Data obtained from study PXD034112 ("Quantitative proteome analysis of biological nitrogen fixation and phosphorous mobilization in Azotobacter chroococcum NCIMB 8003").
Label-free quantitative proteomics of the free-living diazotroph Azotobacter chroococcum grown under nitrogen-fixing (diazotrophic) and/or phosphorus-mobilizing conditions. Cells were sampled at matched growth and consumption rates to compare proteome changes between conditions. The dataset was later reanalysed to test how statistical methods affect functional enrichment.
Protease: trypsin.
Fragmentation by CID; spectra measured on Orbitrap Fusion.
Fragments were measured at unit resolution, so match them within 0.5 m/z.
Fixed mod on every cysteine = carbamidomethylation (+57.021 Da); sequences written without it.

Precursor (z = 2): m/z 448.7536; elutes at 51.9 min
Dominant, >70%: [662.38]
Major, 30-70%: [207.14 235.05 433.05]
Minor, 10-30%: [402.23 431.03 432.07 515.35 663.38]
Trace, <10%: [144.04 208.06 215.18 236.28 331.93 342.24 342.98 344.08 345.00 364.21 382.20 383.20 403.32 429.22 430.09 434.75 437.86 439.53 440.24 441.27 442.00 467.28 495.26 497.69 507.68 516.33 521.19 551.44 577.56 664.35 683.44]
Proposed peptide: HPM(+15.99)LRAR
Probability correct: 75%
Peaks accounted for:
  402.23 y3
  515.35 y4
  662.38 y5
  235.05 b2
  382.20 b3
  495.26 b4
  364.21 b3-18
  207.14 a2
  383.20 b3 iso1
  403.32 y3 iso1
  516.33 y4 iso1
  663.38 y5 iso1